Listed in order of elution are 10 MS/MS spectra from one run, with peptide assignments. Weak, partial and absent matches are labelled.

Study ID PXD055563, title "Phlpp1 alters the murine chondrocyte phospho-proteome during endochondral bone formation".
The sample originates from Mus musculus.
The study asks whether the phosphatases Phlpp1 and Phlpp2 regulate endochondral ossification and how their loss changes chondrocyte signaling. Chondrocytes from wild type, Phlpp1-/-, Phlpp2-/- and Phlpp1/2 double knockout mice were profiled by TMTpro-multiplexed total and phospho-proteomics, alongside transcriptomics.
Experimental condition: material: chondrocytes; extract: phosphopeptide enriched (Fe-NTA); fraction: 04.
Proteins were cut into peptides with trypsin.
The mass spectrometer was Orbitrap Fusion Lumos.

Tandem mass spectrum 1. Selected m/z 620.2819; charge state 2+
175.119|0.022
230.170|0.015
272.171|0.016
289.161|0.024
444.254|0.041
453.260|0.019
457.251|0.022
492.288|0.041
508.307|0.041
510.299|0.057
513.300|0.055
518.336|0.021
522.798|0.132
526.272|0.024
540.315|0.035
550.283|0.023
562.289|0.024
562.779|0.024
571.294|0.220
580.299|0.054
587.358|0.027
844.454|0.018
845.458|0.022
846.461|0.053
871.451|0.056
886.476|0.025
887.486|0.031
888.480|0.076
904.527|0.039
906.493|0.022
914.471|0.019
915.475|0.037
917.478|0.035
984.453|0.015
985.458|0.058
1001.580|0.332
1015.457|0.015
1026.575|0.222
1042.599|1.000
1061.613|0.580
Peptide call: (+304.21)-GRS(+79.97)VS(+79.97)GGR
Match confidence: probable, 90%
Modified residues: a TMTpro tag on the N-terminus, phosphorylation on S3 and phosphorylation on S5
Calculated mass: 1238.5495 Da
Matched intensity: 9%
Order taken from the database: G1-R2, S3-S5
Peak identities: 175.119 y1 | 289.161 y3 | 457.251 y5-H3PO4 | 518.336 b2 | 571.294 prec-H3PO4²⁺ | 587.358 b3-H3PO4

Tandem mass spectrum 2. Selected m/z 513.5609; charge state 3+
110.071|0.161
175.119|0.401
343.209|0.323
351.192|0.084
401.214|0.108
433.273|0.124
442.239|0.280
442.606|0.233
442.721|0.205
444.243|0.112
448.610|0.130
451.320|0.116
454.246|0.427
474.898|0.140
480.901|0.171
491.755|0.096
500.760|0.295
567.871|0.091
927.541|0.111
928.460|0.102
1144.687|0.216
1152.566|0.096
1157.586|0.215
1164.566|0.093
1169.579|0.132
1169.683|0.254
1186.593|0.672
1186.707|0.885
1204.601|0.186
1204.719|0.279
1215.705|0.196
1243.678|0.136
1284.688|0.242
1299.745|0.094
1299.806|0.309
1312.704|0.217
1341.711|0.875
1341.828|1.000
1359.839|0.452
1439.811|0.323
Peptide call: (+304.21)-GASS(+79.97)REGS(+79.97)PAR
Match confidence: possible, 45%
Other possibilities: (+304.21)-GAS(+79.97)SREGS(+79.97)PAR - unlikely, 35%; (+304.21)-GAS(+79.97)S(+79.97)REGSPAR - unlikely, 10%
The site of the modification is ambiguous.
Peak identities (top candidate): 175.119 y1 | 343.209 y3 | 433.273 b2 | 480.901 prec-H3PO4³⁺

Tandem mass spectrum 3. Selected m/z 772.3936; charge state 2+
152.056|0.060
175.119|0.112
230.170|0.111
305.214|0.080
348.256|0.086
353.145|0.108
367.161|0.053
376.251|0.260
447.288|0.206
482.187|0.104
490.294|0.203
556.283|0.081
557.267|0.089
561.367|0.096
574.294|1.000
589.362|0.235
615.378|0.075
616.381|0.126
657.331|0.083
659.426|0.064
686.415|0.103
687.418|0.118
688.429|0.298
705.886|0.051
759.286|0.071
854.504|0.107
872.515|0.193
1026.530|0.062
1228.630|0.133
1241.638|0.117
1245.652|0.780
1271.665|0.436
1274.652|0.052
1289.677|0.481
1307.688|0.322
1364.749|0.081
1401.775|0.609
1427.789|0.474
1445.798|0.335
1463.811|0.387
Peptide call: (+304.21)-ANVVTT(+79.97)PSTNR
Match confidence: probable, 95%
Modified residues: a TMTpro tag on the N-terminus and phosphorylation on T6
Calculated mass: 1542.7728 Da
Matched intensity: 33%
Order taken from the database: T5-T6, P7-N10
Peak identities: 175.119 y1 | 305.214 whole tag | 348.256 a1 | 376.251 b1 | 490.294 b2 | 556.283 y5-H2O | 557.267 y5-NH3 | 561.367 a3 | 574.294 y5 | 589.362 b3 | 657.331 y6-H3PO4 | 688.429 b4 | 872.515 b6-H3PO4

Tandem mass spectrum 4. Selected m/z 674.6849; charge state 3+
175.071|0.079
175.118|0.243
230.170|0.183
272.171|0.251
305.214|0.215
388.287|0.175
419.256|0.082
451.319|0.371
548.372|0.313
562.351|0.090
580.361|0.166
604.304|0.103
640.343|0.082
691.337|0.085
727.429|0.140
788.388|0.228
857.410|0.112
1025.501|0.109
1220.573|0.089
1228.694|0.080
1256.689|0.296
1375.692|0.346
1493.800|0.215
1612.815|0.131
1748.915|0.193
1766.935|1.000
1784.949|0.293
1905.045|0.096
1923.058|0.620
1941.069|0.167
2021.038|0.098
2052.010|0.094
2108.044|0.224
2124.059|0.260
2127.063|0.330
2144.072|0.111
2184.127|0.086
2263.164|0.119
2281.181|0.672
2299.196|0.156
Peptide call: (+304.21)-STVSVDREES(+79.97)PK(+304.21)
Match confidence: unlikely, 20%
Other possibilities: (+304.21)-S(+79.97)TVSVDREESPK(+304.21) - unlikely, 20%; (+304.21)-ST(+79.97)VSVDREESPK(+304.21) - unlikely, 10%; (+304.21)-STVS(+79.97)VDREESPK(+304.21) - unlikely, 10%
The site of the modification is ambiguous.
Peak identities (top candidate): 305.214 whole tag | 451.319 y1 | 548.372 y2 | 1612.815 y11-H2O

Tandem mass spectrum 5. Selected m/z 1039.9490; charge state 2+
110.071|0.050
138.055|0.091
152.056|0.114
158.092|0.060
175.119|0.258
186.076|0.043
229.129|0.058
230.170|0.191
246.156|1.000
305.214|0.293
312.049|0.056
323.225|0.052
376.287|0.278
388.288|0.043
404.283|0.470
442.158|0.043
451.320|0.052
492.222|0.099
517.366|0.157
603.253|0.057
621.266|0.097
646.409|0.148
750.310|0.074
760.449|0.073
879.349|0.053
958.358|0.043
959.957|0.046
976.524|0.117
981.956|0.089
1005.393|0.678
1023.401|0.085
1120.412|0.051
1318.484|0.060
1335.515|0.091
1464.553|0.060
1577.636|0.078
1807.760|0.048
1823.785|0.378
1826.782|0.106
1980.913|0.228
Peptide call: (+304.21)-VIENTDGS(+79.97)EEEMDAR
Match confidence: confident, 99%
Modified residues: a TMTpro tag on the N-terminus and phosphorylation on S8
Calculated mass: 2077.8836 Da
Matched intensity: 70%
Order taken from the database: T5-D6, G7-S8, M12-D13
Peak identities: 158.092 y1-NH3 | 175.119 y1 | 229.129 y2-NH3 | 246.156 y2 | 305.214 whole tag | 376.287 a1 | 404.283 b1 | 492.222 y4 | 517.366 b2 | 603.253 y5-H2O | 621.266 y5 | 646.409 b3 | 750.310 y6 | 760.449 b4 | 879.349 y7 | 976.524 b6 | 1005.393 y9-H3PO4 | 1120.412 y10-H3PO4 | 1335.515 y12-H3PO4 | 1464.553 y13-H3PO4 | 1577.636 y14-H3PO4

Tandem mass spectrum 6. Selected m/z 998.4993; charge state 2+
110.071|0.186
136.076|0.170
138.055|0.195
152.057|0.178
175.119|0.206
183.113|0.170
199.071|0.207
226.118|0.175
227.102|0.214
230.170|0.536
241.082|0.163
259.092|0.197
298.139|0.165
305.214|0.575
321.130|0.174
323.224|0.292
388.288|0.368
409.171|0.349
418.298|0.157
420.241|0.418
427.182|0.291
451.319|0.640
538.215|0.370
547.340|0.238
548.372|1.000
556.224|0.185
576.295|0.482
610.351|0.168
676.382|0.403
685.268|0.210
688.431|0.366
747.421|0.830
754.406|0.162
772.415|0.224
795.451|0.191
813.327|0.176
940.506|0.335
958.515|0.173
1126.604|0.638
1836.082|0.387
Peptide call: (+304.21)-DSS(+79.97)PVPSFGEGTK(+304.21)
Match confidence: probable, 85%
Other possibilities: (+304.21)-DS(+79.97)SPVPSFGEGTK(+304.21) - unlikely, 5%
The site of the modification is ambiguous.
Modified residues: a TMTpro tag on the N-terminus, phosphorylation on S3 and a TMTpro tag on K13
Calculated mass: 1994.9847 Da
Matched intensity: 25%
Order taken from the database: S2-V5, P6-F8, G9-T12
Peak identities (top candidate): 305.214 whole tag | 420.241 b1 | 451.319 y1 | 576.295 b3-H3PO4 | 772.415 b5-H3PO4 | 795.451 y5 | 1126.604 y8

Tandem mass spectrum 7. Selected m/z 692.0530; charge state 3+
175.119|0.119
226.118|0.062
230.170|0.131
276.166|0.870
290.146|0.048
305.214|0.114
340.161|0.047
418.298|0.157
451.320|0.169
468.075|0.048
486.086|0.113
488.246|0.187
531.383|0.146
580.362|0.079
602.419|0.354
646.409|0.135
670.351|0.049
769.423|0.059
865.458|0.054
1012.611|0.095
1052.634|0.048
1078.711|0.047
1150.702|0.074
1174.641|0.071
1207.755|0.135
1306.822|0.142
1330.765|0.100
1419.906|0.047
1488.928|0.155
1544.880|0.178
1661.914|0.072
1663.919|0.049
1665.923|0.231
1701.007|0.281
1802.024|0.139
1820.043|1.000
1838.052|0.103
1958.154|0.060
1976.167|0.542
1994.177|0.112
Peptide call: (+304.21)-LIDK(+304.21)EVIS(+79.97)PDTR
Match confidence: confident, 99%
Modified residues: a TMTpro tag on the N-terminus, a TMTpro tag on K4 and phosphorylation on S8
Calculated mass: 2073.1368 Da
Matched intensity: 41%
Order taken from the database: P9-D10
Peak identities: 175.119 y1 | 276.166 y2 | 305.214 whole tag | 418.298 b1 | 488.246 y4 | 531.383 b2 | 646.409 b3 | 670.351 y6-H3PO4 | 769.423 y7-H3PO4 | 1078.711 b4 | 1207.755 b5 | 1306.822 b6 | 1330.765 y9-H3PO4 | 1419.906 b7 | 1488.928 b8-H3PO4 | 1701.007 b10-H3PO4

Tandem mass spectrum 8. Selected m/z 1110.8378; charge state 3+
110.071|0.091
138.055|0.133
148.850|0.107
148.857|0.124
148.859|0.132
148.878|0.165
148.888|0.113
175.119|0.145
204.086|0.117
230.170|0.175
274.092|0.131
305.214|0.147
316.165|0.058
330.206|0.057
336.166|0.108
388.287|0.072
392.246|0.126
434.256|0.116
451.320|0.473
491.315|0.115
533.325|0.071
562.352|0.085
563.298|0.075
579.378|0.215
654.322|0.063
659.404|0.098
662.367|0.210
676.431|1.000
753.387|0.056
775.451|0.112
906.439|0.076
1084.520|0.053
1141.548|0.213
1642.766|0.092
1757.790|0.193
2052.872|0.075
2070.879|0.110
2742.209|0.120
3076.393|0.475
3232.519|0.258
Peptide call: (+304.21)-SVPAFLQDES(+79.97)DDRETDTASESSYQLR
Match confidence: probable, 90%
Modified residues: a TMTpro tag on the N-terminus and phosphorylation on S10
Calculated mass: 3329.4897 Da
Matched intensity: 22%
Order taken from the database: P3-A4, F5-D11, R13-D16, T17-E20, S21-L25
Peak identities: 175.119 y1 | 305.214 whole tag | 392.246 b1 | 491.315 b2 | 659.404 b4 | 753.387 y6 | 1141.548 y10 | 1642.766 y14 | 1757.790 y15 | 2070.879 y18-H3PO4 | 2742.209 y24-H3PO4

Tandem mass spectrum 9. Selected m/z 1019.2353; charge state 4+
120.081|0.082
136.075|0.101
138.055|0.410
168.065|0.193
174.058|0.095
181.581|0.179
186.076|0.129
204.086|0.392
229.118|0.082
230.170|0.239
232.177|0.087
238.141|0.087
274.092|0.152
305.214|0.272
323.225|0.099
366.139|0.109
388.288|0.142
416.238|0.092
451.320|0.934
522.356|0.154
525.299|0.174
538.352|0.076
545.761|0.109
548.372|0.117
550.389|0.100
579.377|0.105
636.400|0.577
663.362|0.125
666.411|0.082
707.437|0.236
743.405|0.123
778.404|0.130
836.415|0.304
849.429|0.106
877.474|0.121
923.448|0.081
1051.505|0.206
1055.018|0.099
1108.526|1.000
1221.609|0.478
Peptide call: (+42.01)-MDK(+304.21)DSQGLLDSSLMASGTASRSEDEES(+79.97)LAGQK(+304.21)
Match confidence: unlikely, 25%
Other possibilities: (+42.01)-MDK(+304.21)DSQGLLDSSLMAS(+79.97)GTASRSEDEESLAGQK(+304.21) - unlikely, 15%; (+42.01)-MDK(+304.21)DSQGLLDSSLMASGTAS(+79.97)RSEDEESLAGQK(+304.21) - unlikely, 15%; (+42.01)-MDK(+304.21)DSQGLLDSSLMASGTASRS(+79.97)EDEESLAGQK(+304.21) - unlikely, 15%
The site of the modification is ambiguous.
Peak identities (top candidate): 174.058 b1 | 229.118 internal LD | 305.214 whole tag | 451.320 y1 | 545.761 b7-H2O²⁺ | 579.377 y2 | 636.400 y3 | 663.362 internal DK(+304.21)D | 707.437 y4 | 836.415 b4 | 923.448 b5 | 1051.505 b6 | 1055.018 y18-H3PO4²⁺ | 1108.526 b7 | 1221.609 b8

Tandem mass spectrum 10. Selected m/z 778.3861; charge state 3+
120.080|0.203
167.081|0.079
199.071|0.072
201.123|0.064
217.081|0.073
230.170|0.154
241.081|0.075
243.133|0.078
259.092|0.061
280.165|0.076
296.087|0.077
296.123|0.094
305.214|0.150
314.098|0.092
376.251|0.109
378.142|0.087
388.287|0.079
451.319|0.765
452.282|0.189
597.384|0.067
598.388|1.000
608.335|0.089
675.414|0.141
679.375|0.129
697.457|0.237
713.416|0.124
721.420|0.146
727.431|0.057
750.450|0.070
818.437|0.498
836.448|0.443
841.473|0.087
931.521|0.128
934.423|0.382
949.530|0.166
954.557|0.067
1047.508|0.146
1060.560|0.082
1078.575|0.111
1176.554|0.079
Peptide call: (+304.21)-FSS(+79.97)LDLEEDSEVFK(+304.21)
Match confidence: possible, 60%
Other possibilities: (+304.21)-FS(+79.97)SLDLEEDSEVFK(+304.21) - unlikely, 35%
The site of the modification is ambiguous.
Peak identities (top candidate): 120.080 immonium F | 199.071 internal SE-H2O | 217.081 internal SE | 241.081 internal EE-H2O | 243.133 internal LE | 259.092 internal EE | 305.214 whole tag | 451.319 y1 | 452.282 b1 | 598.388 y2 | 608.335 b3-H3PO4 | 697.457 y3 | 721.420 b4-H3PO4 | 836.448 b5-H3PO4 | 934.423 b5 | 949.530 b6-H3PO4 | 1047.508 b6 | 1078.575 b7-H3PO4 | 1176.554 b7